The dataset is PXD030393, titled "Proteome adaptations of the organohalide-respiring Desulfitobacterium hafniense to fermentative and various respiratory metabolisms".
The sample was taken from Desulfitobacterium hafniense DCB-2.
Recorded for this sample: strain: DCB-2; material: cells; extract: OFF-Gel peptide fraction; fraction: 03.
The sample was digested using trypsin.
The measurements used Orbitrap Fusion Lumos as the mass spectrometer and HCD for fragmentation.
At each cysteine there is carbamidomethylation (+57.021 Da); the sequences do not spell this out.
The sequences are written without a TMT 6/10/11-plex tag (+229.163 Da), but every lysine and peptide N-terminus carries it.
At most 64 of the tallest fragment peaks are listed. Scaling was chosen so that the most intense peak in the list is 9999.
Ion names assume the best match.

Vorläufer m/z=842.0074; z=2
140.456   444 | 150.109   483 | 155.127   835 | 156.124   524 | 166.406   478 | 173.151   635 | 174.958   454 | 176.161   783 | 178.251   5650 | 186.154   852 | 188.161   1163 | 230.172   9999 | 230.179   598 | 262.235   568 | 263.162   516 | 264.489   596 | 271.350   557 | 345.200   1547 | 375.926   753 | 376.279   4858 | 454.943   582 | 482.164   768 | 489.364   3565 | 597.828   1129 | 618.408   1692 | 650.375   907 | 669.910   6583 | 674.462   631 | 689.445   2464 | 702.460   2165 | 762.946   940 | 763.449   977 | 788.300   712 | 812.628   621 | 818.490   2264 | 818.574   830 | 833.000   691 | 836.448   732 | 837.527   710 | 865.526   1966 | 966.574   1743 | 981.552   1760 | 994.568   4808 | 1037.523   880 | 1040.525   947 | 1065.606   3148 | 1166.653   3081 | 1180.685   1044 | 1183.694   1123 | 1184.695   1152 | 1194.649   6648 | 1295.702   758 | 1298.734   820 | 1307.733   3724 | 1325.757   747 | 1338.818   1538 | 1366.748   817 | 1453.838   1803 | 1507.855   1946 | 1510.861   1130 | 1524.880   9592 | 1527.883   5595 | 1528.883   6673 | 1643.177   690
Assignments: {"y1+": 376.279, "y2+": 489.364, "y3+": 618.408, "y4+": 689.445, "y5+": 818.490, "y6+": 981.552, "y7+": 1338.818, "y7++": 669.910, "b1+": 345.200, "b2+": 702.460, "b3+": 865.526, "b4+": 994.568, "b5+": 1065.606, "b6+": 1194.649, "b6++": 597.828, "b7+": 1307.733, "a2+": 674.462, "a3+": 837.527, "a4+": 966.574, "a6+": 1166.653, "parent-H2O++": 833.000, "int KYE": 650.375, "whole tag": 230.172}
Possible sequences:
1. DKYEAELK (confidence 0.99)
Elemental formula: C68[13C]12H130N13[15N]3O22
Calculated monoisotopic mass: 1681.9859 Da
Backbone bonds with an ion: 7 of 7
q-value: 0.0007
Protein match: Uncharacterized protein (Dhaf_3280, B8G2E8)
Species: Desulfitobacterium hafniense
Observed mass: 1682.000 Da